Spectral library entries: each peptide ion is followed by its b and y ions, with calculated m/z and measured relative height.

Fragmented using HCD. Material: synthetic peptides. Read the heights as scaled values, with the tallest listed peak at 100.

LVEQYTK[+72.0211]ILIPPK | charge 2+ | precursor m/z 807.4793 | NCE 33
1401.7988|3 y11+
1273.7402|2 b10+
1272.7562|2 y10+
1160.6561|1 b9+
1144.6976|5 y9+
1047.5721|3 b8+
981.6343|5 y8+
934.4880|3 b7+
880.5866|2 y7+
734.3719|1 b6+
680.4705|2 y6+
633.3243|1 b5+
567.3865|2 y5+
470.2609|2 b4+
454.3024|4 y4+
342.2024|3 b3+
341.2183|100 y3+
244.1656|21 y2+
213.1598|13 b2+
147.1128|5 y1+

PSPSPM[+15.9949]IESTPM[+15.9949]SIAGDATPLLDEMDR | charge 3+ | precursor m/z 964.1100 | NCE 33
1332.6100|26 y12+
1160.5616|21 y10+
1089.5245|42 y9+
1043.4714|18 b10+
988.4768|100 y8+
855.3917|22 b8+
778.3400|16 y6+
726.3491|27 b7+
550.2289|23 y4+
185.0921|17 b2+
175.1190|89 y1+

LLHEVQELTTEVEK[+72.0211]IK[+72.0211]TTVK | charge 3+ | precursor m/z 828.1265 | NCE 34
1521.7795|15 b13+
1520.8418|7 y12+
1419.7941|13 y11+
1392.7369|8 b12+
1318.7465|13 y10+
1293.6685|16 b11+
1189.7039|37 y9+
1128.6021|16 y18++
1090.6354|74 y8+
1063.5782|18 b9+
962.5306|33 b8+
961.5928|57 y7+
849.4465|80 b7+
761.4767|74 y6+
761.3934|4 b13++
720.4039|21 b6+
648.3926|100 y5+
647.3379|18 b11++
592.3453|30 b5+
532.2928|10 b9++
493.2769|28 b4+
481.7689|7 b8++
448.2766|78 y4+
425.2269|12 b7++
381.2420|5 y6++
364.2343|17 b3+
347.2289|42 y3+
246.1812|25 y2+
227.1754|4 b2+
147.1128|45 y1+

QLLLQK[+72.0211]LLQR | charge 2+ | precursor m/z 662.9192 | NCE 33
1196.7725|9 y9+
1083.6885|99 y8+
970.6044|100 y7+
857.5203|95 y6+
729.4617|66 y5+
529.3456|39 y4+
485.8058|3 y7++
468.3181|2 b4+
429.2638|5 y6++
416.2616|24 y3+
355.2340|33 b3+
303.1775|22 y2+
242.1499|45 b2+
175.1190|52 y1+

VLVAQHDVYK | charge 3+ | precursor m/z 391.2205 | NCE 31
959.4945|4 y8+
860.4261|53 y7+
789.3890|21 y6+
763.4097|4 b7+
661.3304|36 y5+
536.7929|20 y9++
524.2715|19 y4+
513.2744|1 b9++
480.2509|100 y8++
430.7167|73 y7++
409.2445|14 y3+
395.1981|11 y6++
383.2653|1 b4+
382.2085|2 b7++
331.1689|7 y5++
312.2282|1 b3+
310.1761|18 y2+
213.1598|65 b2+
147.1128|59 y1+

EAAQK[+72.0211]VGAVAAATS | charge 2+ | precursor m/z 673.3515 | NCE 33
997.5313|25 b10+
926.4942|24 b9+
827.4258|81 b8+
756.3887|18 b7+
699.3672|18 b6+
600.2988|21 b5+
499.2693|29 b10++
463.7507|54 b9++
414.2165|33 b8++
400.1827|11 b4+
378.6980|12 b7++
272.1241|100 b3+
207.0975|74 y2+
201.0870|97 b2+

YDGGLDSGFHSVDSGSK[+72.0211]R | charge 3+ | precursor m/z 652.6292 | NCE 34
1450.6558|4 y13+
1335.6288|11 y12+
1248.5967|13 y11+
1191.5753|12 y10+
1044.5068|62 y9+
907.4479|100 y8+
896.9084|48 y17++
839.3950|82 y16++
820.4159|32 y7+
810.8843|13 y15++
782.3735|12 y14++
725.8315|41 y13++
721.3475|49 y6+
668.3180|43 y12++
624.8020|9 y11++
606.3206|70 y5+
596.2913|7 y10++
522.7571|41 y9++
519.2885|11 y4+
506.2245|3 b5+
393.1405|5 b4+
375.2350|3 y2+
336.1190|8 b3+
279.0975|43 b2+
175.1190|29 y1+

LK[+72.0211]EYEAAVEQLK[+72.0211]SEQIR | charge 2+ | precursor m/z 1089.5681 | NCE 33
1864.9287|18 y15+
1735.8861|23 y14+
1572.8228|33 y13+
1443.7802|73 y12+
1372.7430|71 y11+
1301.7059|72 y10+
1202.6376|100 y9+
1073.5950|45 y8+
945.5364|29 y7+
877.4302|8 b7+
832.4523|38 y6+
632.3362|58 y5+
606.3134|6 b4+
545.3042|8 y4+
443.2500|57 b3+
416.2616|21 y3+
314.2074|92 b2+
288.2030|10 y2+
175.1190|37 y1+